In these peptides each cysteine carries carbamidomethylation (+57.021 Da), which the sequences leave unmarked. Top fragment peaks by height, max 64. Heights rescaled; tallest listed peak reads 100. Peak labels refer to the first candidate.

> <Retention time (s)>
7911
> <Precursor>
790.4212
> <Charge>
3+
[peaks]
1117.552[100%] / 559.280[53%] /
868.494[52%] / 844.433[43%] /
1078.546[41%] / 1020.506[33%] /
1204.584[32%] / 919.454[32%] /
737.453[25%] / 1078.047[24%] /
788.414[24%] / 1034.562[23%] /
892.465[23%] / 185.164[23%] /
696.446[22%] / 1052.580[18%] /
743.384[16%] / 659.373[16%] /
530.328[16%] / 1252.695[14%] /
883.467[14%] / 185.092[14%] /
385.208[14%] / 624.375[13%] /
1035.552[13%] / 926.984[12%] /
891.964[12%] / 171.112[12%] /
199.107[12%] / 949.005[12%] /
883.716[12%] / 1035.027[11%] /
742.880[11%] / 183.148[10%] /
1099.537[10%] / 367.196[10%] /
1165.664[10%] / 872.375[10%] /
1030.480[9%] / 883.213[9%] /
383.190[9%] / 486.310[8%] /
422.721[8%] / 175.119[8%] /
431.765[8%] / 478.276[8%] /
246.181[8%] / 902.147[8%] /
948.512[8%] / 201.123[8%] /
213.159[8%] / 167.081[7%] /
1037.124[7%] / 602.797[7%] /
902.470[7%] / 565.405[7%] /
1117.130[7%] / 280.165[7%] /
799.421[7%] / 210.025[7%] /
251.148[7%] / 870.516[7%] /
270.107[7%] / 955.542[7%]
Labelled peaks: 1117.552: y(10); 559.280: y(10)²⁺; 868.494: b(8); 1020.506: y(9); 1204.584: y(11); 919.454: y(8); 737.453: b(7); 788.414: y(7); 1034.562: b(10)-H2O; 185.164: internal IV-CO; 696.446: internal PIKILM; 1052.580: b(10); 659.373: y(6); 530.328: y(5); 1252.695: b(12); 185.092: internal PS; 385.208: internal PSLS; 624.375: b(6); 1035.552: b(10)-NH3; 171.112: internal PT-CO; 199.107: internal PT; 1099.537: y(10)-H2O; 1165.664: b(11); 383.190: b(4); 486.310: internal KILM; 246.181: y(2); 948.512: b(9)-NH3; 201.123: internal SL; 213.159: internal IV; 167.081: internal PS-H2O; 602.797: y(11)²⁺; 565.405: internal PIKIL; 270.107: b(3)
Candidate peptides:
1. GDPIKILMPSLSPTMEEGNIVK, near certain, 99%
Backbone bonds with an ion: 14 of 21 | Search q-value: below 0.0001 | Protein: Pyruvate dehydrogenase protein X component, mitochondrial (PDHX, O00330) | Protein positions: 54-75 | Organism: Homo sapiens | Residues whose order the peaks leave open: G1-P3, K5-I6, P9-S10, G18-I20, V21-K22

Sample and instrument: Species listed for the study: Homo sapiens and Mus musculus. Cleaved with trypsin. Analysis was carried out on Q Exactive.